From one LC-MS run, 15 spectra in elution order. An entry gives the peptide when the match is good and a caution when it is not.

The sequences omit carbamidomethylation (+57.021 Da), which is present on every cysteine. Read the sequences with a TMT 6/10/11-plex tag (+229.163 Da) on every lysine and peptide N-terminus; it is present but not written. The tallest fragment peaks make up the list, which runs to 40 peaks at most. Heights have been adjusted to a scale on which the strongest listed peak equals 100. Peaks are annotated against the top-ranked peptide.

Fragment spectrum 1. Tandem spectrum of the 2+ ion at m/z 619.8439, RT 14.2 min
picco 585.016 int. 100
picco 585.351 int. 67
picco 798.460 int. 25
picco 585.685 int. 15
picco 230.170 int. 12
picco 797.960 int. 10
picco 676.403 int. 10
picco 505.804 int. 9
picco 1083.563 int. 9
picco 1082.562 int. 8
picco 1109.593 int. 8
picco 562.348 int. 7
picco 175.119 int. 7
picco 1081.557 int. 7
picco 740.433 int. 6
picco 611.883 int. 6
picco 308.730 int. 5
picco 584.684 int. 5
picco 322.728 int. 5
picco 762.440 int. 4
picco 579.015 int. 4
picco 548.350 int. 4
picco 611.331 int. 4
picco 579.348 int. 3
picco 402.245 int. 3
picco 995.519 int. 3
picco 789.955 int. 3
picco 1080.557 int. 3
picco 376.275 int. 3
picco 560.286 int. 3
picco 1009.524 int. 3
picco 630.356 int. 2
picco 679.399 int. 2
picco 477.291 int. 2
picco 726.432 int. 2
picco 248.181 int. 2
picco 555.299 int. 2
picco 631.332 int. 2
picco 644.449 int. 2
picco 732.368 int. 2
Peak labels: {"y1 +K": 376.28, "y4 +ATM": 679.40, "b3 +SNE": 560.29, "b5 +AT": 732.37, "p-NH3²⁺": 611.33, "intact tag": 230.17}
Leading candidate: SNEATMK, 90%

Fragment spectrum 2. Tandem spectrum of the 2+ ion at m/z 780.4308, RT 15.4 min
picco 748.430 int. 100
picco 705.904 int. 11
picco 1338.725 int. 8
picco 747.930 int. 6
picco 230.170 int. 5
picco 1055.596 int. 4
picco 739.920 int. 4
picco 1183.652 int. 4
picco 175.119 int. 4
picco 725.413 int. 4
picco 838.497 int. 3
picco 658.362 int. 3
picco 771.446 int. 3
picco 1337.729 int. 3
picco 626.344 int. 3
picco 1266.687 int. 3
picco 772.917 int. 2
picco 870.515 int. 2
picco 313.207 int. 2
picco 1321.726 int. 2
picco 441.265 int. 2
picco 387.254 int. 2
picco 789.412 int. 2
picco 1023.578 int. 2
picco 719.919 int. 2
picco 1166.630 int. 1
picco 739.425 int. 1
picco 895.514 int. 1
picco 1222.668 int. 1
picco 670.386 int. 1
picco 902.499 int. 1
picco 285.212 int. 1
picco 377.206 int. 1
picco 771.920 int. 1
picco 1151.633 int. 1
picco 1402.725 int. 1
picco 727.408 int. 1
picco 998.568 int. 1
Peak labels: {"y1 +R": 175.12, "y6": 658.36, "y7 +I": 771.45, "y8 +V": 870.52, "y9 +Q": 998.57, "y10 +G": 1055.60, "y11 +Q": 1183.65, "b1 +M[+15.9949]": 377.21, "b5": 789.41, "b6 +I": 902.50, "y11-NH3": 1166.63, "b2-CH4SO": 441.27, "b4-CH4SO": 626.34, "b5-CH4SO": 725.41, "b6-CH4SO": 838.50, "b7-CH4SO": 895.51, "b8-CH4SO": 1023.58, "b9-CH4SO": 1151.63, "b10-CH4SO": 1222.67, "p-CH4SO²⁺": 748.43, "p-NH3²⁺": 771.92, "intact tag": 230.17}
Leading candidate: M[+15.9949]QGQVIGQQAVR, 90%

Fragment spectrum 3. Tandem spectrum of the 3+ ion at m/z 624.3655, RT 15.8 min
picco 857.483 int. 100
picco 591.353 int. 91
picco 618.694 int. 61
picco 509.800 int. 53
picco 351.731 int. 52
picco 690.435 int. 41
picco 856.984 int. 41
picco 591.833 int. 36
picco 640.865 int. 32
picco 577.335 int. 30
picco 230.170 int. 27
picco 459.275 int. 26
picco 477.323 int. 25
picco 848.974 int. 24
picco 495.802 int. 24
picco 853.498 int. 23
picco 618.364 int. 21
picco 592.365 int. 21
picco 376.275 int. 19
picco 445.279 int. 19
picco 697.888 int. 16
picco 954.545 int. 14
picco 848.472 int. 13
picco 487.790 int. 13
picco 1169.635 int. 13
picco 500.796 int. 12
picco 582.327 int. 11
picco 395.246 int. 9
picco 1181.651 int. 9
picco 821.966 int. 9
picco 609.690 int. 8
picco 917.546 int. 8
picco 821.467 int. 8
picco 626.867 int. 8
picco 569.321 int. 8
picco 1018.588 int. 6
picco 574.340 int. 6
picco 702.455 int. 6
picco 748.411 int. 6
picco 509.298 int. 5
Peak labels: {"y1 +K": 376.28, "y2 +T": 477.32, "y4 +VN": 690.44, "y5 +Y": 853.50, "y6 +T": 954.55, "y8 +SQ": 1169.64, "b2 +KD": 702.46, "b2²⁺": 351.73, "b3²⁺ +S": 395.25, "b4 +Q": 917.55, "b4²⁺": 459.28, "b5 +T": 1018.59, "b5²⁺": 509.80, "b6 +Y": 1181.65, "b7²⁺ +V": 640.87, "b8²⁺ +N": 697.89, "b9²⁺ +T": 748.41, "y3-NH3": 574.34, "b5-H2O²⁺": 500.80, "b6-H2O²⁺": 582.33, "p-H2O³⁺": 618.36, "p-NH3³⁺": 618.69, "intact tag": 230.17}
Leading candidate: KDSQTYVNTK, 99%

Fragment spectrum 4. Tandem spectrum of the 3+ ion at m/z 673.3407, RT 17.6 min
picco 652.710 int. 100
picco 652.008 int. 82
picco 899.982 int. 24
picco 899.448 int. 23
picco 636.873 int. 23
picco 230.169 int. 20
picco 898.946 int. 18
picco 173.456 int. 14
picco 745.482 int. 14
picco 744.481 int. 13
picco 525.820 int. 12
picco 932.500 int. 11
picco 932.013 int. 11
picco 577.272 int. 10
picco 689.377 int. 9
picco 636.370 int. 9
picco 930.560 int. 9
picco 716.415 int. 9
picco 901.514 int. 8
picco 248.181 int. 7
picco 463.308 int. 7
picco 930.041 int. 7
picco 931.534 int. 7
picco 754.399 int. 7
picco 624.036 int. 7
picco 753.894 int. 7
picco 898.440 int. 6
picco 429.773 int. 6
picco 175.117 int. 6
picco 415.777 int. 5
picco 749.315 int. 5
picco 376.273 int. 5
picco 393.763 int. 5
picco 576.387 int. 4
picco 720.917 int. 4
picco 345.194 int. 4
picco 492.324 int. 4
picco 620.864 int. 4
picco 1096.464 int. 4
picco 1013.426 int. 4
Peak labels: {"y1 +R": 175.12, "y4 +EIC": 577.27, "y6 +GD": 749.32, "y8 +YT": 1013.43, "b4²⁺": 429.77, "y9-CH4SO": 1096.46, "intact tag": 230.17}
Leading candidate: AKAEM[+15.9949]YTGDEICR, 90%

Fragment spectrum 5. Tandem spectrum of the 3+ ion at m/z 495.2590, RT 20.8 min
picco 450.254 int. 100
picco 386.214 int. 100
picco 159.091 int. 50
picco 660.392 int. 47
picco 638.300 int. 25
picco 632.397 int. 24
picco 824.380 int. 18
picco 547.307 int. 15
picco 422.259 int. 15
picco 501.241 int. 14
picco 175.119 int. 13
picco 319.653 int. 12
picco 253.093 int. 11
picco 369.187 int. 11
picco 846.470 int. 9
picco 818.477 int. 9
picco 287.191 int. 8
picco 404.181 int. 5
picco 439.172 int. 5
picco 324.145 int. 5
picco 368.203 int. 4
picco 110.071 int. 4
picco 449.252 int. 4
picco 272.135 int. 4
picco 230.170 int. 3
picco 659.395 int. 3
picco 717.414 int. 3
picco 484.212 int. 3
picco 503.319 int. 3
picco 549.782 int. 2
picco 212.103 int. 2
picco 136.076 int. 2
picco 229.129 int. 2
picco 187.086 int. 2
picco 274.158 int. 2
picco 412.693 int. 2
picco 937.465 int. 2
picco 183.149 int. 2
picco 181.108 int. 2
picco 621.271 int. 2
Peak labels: {"y1 +R": 175.12, "y3 +PN": 386.21, "y4 +D": 501.24, "y5 +H": 638.30, "y5²⁺": 319.65, "y6 +W": 824.38, "y6²⁺": 412.69, "y7 +I": 937.47, "b1 +G": 287.19, "b2 +Y": 450.25, "b3 +P": 547.31, "b4 +I": 660.39, "b5 +W": 846.47, "b7²⁺ +HD": 549.78, "y2-NH3": 272.14, "y3-H2O": 368.20, "y3-NH3": 369.19, "y4-NH3": 484.21, "y5-NH3": 621.27, "y6-NH3²⁺": 404.18, "a2": 422.26, "a4": 632.40, "a5": 818.48, "int PN": 212.10, "int HD": 253.09, "int WH": 324.15, "int WHD": 439.17, "immonium H": 110.07, "immonium Y": 136.08, "immonium W": 159.09, "intact tag": 230.17}
Leading candidate: GYPIWHDPNR, 99%

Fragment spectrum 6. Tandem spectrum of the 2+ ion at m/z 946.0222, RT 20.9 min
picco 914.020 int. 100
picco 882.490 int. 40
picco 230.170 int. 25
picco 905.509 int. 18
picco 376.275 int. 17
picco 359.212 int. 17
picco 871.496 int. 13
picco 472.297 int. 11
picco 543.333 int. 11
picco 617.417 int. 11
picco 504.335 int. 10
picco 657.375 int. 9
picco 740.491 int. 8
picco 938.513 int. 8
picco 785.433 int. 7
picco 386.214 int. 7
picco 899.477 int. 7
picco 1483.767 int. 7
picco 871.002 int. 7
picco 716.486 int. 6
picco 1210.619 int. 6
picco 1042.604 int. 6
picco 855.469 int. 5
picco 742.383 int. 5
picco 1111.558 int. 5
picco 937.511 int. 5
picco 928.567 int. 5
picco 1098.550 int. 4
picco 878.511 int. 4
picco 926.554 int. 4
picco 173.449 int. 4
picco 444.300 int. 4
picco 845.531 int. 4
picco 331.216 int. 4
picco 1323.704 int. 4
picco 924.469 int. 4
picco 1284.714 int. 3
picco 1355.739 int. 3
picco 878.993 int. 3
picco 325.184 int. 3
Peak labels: {"y1 +K": 376.28, "y2 +Q": 504.34, "y3 +L": 617.42, "y4 +V": 716.49, "y5 +E": 845.53, "b1 +E": 359.21, "b2 +L": 472.30, "b3 +A": 543.33, "b4 +N": 657.38, "b5 +Q": 785.43, "b6 +N": 899.48, "y6-CH4SO": 928.57, "y7-CH4SO": 1042.60, "y9-CH4SO": 1284.71, "y10-CH4SO": 1355.74, "b8-CH4SO": 1111.56, "b9-CH4SO": 1210.62, "b10-CH4SO": 1323.70, "a1": 331.22, "a2": 444.30, "p-CH4SO²⁺": 914.02, "p-NH3²⁺": 937.51, "intact tag": 230.17}
Leading candidate: ELANQNM[+15.9949]EVLQK, 99%

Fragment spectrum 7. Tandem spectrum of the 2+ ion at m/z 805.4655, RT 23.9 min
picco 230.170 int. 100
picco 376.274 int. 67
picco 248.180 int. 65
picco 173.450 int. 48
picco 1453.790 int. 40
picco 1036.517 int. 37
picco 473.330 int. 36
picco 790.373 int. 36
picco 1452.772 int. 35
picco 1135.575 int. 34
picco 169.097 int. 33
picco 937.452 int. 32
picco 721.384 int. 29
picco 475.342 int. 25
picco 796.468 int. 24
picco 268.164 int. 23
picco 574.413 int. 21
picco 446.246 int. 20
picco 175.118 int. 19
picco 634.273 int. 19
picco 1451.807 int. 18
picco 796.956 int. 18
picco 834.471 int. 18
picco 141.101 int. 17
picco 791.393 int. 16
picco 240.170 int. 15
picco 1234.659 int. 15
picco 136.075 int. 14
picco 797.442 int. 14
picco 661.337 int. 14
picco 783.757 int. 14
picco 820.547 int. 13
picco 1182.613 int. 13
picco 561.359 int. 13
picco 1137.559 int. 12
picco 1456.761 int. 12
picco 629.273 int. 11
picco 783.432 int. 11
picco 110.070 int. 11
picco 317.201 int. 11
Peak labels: {"y1 +K": 376.27, "y2 +V": 475.34, "y3 +V": 574.41, "y5 +FV": 820.55, "b1 +S": 317.20, "b2 +E": 446.25, "b4 +SQ": 661.34, "b5 +E": 790.37, "b6 +F": 937.45, "b7 +V": 1036.52, "b8 +V": 1135.58, "b9 +V": 1234.66, "p-H2O²⁺": 796.47, "p-NH3²⁺": 796.96, "intact tag": 230.17}
Leading candidate: SESQEFVVVK, 99%

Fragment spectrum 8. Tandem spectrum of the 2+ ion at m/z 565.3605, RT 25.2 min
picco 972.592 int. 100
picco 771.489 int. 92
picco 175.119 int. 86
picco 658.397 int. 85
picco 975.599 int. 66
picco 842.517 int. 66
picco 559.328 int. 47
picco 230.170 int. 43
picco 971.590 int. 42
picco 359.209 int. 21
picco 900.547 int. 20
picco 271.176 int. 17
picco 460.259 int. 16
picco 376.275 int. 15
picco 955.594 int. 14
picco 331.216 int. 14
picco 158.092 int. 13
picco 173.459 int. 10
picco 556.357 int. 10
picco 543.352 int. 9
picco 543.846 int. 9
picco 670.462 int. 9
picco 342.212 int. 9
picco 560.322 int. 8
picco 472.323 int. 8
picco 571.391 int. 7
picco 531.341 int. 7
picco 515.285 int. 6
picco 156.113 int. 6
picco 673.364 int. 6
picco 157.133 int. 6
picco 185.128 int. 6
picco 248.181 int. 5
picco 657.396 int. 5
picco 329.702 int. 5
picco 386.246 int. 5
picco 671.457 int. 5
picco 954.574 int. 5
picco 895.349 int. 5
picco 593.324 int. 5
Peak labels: {"y1 +R": 175.12, "y4 +LAL": 472.32, "y5 +V": 571.39, "y6 +V": 670.46, "b1 +E": 359.21, "b2 +T": 460.26, "b3 +V": 559.33, "b4 +V": 658.40, "b6 +LA": 842.52, "b7 +L": 955.59, "y1-NH3": 158.09, "y2-NH3": 271.18, "y3-NH3": 342.21, "a1": 331.22, "p-H2O²⁺": 556.36, "int LA-CO": 157.13, "int LA": 185.13, "intact tag": 230.17}
Leading candidate: ETVVLALR, 99%

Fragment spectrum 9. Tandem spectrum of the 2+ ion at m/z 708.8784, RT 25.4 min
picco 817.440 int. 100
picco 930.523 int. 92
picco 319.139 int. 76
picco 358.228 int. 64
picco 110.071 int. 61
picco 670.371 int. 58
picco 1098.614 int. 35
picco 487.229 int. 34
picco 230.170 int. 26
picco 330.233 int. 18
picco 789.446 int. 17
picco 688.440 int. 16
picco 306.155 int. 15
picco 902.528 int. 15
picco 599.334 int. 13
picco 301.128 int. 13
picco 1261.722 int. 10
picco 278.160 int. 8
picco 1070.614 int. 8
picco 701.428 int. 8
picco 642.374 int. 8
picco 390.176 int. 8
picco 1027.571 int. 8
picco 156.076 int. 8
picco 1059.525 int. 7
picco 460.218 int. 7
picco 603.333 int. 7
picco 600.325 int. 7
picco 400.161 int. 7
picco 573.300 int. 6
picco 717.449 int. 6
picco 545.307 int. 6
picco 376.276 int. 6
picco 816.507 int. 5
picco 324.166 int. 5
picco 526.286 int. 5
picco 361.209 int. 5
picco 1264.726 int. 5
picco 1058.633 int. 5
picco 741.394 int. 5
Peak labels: {"y2 +HY": 319.14, "y3 +A": 390.18, "y4 +P": 487.23, "y10": 1059.53, "b1 +Q": 358.23, "b4 +PGS": 599.33, "b5 +A": 670.37, "b6 +F": 817.44, "b7 +L": 930.52, "b8 +P": 1027.57, "b9 +A": 1098.61, "y2-H2O": 301.13, "a1": 330.23, "a5": 642.37, "a6": 789.45, "a7": 902.53, "a9": 1070.61, "int PAH": 306.16, "int PGSAF": 460.22, "int PGSAFL": 573.30, "immonium H": 110.07, "intact tag": 230.17}
Leading candidate: QPGSAFLPAHY, 99%

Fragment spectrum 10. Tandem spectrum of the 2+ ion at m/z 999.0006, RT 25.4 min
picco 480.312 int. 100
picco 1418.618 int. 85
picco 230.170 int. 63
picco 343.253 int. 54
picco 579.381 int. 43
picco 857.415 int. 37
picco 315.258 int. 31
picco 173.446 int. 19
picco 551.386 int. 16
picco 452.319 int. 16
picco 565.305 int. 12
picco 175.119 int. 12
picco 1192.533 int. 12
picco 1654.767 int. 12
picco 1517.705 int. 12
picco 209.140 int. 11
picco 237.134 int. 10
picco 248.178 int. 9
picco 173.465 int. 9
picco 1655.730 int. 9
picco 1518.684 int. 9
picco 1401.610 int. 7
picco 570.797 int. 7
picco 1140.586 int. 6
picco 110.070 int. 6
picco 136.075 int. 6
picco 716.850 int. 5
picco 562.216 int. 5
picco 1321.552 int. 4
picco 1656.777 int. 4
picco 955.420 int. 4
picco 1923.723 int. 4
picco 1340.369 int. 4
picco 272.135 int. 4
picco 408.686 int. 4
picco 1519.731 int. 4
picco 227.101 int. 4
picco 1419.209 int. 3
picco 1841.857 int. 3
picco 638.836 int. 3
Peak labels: {"y1 +R": 175.12, "y4 +LYN": 565.31, "y6 +YE": 857.42, "y9 +GYD": 1192.53, "y11 +PE": 1418.62, "b1 +I": 343.25, "b2 +H": 480.31, "b3 +V": 579.38, "b8": 1140.59, "b8²⁺": 570.80, "b10²⁺ +YE": 716.85, "y2-NH3": 272.14, "y7-NH3": 955.42, "a1": 315.26, "a2": 452.32, "a3": 551.39, "int HV-CO": 209.14, "int PE": 227.10, "int HV": 237.13, "int PEGYD": 562.22, "immonium H": 110.07, "immonium Y": 136.08, "intact tag": 230.17}
Leading candidate: IHVPEGYDYELYNR, 99%

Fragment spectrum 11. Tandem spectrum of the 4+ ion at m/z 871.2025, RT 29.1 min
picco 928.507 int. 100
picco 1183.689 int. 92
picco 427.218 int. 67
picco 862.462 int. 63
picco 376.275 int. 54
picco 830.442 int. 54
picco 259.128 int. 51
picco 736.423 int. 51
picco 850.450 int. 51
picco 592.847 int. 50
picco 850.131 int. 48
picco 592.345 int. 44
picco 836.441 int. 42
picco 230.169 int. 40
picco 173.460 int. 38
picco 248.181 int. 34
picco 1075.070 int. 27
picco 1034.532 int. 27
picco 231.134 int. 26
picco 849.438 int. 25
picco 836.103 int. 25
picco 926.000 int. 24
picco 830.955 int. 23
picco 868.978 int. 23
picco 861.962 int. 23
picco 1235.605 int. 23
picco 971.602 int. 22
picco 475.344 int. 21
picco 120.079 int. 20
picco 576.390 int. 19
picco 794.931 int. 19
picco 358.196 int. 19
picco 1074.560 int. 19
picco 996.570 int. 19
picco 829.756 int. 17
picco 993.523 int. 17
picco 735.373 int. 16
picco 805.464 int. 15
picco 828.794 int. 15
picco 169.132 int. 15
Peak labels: {"y11²⁺": 794.93, "y12²⁺ +A": 830.44, "y14²⁺ +PV": 928.51, "y16²⁺ +YE": 1074.56, "b4": 735.37, "b9": 1235.61, "intact tag": 230.17, "y16²⁺ isotope": 1075.07}
Leading candidate: VM[+15.9949]QMNIDTGVYEPVAENITNDEQLKR, 30%; alternatively VMQM[+15.9949]NIDTGVYEPVAENITNDEQLKR, 30%; alternatively anything else, 40%
These differ only in where the modification sits.

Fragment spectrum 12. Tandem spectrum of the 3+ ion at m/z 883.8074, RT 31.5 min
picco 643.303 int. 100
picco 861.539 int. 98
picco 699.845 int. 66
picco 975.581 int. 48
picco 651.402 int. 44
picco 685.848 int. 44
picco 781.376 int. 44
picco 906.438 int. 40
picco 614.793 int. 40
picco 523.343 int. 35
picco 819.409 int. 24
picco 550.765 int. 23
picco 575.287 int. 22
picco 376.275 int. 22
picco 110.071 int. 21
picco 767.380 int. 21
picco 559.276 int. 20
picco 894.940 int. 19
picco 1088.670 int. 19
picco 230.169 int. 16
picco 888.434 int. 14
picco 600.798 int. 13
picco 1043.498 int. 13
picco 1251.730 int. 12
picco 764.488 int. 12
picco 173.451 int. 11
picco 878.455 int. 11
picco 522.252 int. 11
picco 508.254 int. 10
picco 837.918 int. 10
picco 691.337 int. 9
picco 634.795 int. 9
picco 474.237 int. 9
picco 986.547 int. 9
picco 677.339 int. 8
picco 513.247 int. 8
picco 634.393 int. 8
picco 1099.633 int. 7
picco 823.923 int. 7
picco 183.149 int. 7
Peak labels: {"y1 +K": 376.28, "y2 +F": 523.34, "y3 +Q": 651.40, "y4 +I": 764.49, "y5 +P": 861.54, "y6 +N": 975.58, "y7 +I": 1088.67, "y8 +Y": 1251.73, "b2 +DE": 474.24, "b3 +T": 575.29, "b5 +PF": 819.41, "b6 +S": 906.44, "b7 +H": 1043.50, "b7²⁺": 522.25, "b8²⁺ +G": 550.77, "b9²⁺ +Q": 614.79, "b10²⁺ +G": 643.30, "b11²⁺ +L": 699.85, "b12²⁺ +Y": 781.38, "b13²⁺ +I": 837.92, "b14²⁺ +N": 894.94, "b6-H2O": 888.43, "b7-H2O²⁺": 513.25, "b10-NH3²⁺": 634.80, "b11-NH3²⁺": 691.34, "immonium H": 110.07, "intact tag": 230.17}
Leading candidate: DETPFSHGQGLYINPIQFK, 99%

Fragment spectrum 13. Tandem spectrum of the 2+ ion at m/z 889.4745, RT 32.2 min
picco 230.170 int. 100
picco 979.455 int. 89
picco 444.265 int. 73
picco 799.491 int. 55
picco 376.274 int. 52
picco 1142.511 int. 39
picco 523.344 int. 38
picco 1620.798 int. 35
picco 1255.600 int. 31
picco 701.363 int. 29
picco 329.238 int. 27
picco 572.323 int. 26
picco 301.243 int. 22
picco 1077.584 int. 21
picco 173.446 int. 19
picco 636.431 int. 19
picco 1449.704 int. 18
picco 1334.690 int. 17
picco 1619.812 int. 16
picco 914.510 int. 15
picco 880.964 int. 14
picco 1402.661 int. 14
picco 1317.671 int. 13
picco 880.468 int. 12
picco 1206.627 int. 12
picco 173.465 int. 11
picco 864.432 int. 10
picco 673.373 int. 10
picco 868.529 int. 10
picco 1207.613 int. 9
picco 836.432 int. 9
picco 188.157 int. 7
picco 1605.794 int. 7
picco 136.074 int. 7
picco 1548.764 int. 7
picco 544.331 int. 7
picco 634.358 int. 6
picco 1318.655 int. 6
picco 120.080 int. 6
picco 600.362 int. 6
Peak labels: {"y1 +K": 376.27, "y2 +F": 523.34, "y3 +L": 636.43, "y4 +Y": 799.49, "y5 +D": 914.51, "y6 +Y": 1077.58, "y7 +E": 1206.63, "y8 +Q": 1334.69, "y9 +D": 1449.70, "b1 +V": 329.24, "b2 +D": 444.27, "b3 +Q": 572.32, "b4 +E": 701.36, "b5 +Y": 864.43, "b6 +D": 979.46, "b7 +Y": 1142.51, "b8 +L": 1255.60, "b9 +F": 1402.66, "y8-NH3": 1317.67, "a1": 301.24, "a3": 544.33, "a4": 673.37, "a5": 836.43, "p-H2O²⁺": 880.47, "p-NH3²⁺": 880.96, "immonium F": 120.08, "immonium Y": 136.07, "intact tag": 230.17}
Leading candidate: VDQEYDYLFK, 99%

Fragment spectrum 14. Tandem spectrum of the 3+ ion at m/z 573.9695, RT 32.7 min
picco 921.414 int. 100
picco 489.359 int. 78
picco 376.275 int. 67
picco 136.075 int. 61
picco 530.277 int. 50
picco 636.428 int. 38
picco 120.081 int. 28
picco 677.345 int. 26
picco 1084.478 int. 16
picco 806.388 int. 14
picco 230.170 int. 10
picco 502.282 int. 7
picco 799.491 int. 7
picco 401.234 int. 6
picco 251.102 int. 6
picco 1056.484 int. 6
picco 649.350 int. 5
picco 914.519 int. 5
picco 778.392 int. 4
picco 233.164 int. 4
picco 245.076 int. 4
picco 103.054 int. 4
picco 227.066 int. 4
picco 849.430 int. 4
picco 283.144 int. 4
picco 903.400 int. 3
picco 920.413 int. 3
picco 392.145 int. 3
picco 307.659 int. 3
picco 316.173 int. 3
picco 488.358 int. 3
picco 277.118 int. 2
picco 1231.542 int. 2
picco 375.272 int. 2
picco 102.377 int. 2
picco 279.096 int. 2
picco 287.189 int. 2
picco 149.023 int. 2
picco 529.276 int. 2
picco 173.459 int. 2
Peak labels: {"y1 +K": 376.28, "y2 +L": 489.36, "y3 +F": 636.43, "y4 +Y": 799.49, "y5 +D": 914.52, "b1 +G": 287.19, "b2 +N": 401.23, "b3 +E": 530.28, "b4 +F": 677.35, "b5 +E": 806.39, "b6 +D": 921.41, "b7 +Y": 1084.48, "b8 +F": 1231.54, "b6-H2O": 903.40, "a3": 502.28, "a4": 649.35, "a5": 778.39, "a7": 1056.48, "int ED-H2O": 227.07, "int ED": 245.08, "int DY-CO": 251.10, "int EF": 277.12, "int DY": 279.10, "int FED": 392.15, "immonium F": 120.08, "immonium Y": 136.08, "intact tag": 230.17}
Leading candidate: GNEFEDYFLK, 99%

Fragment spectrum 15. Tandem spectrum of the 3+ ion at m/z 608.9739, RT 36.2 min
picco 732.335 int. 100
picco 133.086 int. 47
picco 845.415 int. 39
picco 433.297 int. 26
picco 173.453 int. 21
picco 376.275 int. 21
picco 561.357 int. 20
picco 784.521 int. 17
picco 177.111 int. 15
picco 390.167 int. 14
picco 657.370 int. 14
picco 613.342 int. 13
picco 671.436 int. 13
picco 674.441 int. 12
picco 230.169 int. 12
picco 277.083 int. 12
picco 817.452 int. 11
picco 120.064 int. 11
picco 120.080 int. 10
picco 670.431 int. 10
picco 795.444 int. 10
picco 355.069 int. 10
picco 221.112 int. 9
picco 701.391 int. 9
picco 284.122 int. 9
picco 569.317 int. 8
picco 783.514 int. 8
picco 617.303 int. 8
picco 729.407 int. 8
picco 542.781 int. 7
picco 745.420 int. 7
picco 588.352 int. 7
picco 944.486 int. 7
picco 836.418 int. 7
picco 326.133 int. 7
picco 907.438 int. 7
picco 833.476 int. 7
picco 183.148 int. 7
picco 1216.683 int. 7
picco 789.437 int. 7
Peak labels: {"y1 +T": 120.06, "y2 +T": 221.11, "b4": 617.30, "b5 +D": 732.34, "b6 +I": 845.42, "b7 +V": 944.49, "int IM[+15.9949]E": 390.17, "intact tag": 230.17}
Leading candidate: ESNGDIVSAIM[+15.9949]ELTT, 90%

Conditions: In terms of species, the sample is from Arabidopsis thaliana. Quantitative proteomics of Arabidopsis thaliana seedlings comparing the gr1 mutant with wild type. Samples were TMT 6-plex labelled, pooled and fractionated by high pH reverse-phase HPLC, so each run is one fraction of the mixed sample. The sample: material: seedling. Digestion of the proteins employed trypsin. Mass spectrometer: Q Exactive. Fragmentation method: HCD.